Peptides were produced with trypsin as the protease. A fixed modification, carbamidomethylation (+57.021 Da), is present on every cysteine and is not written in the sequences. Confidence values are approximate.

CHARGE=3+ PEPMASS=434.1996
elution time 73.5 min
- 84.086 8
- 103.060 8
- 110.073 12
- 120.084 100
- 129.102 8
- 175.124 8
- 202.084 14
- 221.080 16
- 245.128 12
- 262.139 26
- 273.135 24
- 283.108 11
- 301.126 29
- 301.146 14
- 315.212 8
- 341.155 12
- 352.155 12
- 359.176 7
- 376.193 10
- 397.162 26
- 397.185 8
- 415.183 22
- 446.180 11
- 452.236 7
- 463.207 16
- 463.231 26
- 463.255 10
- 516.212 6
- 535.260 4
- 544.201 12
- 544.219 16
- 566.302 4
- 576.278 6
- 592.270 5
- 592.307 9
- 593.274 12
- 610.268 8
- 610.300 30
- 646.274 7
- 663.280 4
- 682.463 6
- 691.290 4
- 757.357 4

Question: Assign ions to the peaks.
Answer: y3 at 376.193, y4 at 463.231, y5 at 610.300, y6 at 757.357, b2 at 301.126, b3 at 415.183, b4 at 544.219, b5 at 691.290, b7++ at 463.207, y2-NH3 at 245.128, y3-NH3 at 359.176, y5-NH3 at 593.274, b3-H2O at 397.162, a2 at 273.135, H immonium at 110.073, F immonium at 120.084

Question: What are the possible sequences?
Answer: HYNEFFSNSR
Est. probability: 99%

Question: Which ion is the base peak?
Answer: m/z: 120.084 | Ion: F immonium | Description: the immonium ion of phenylalanine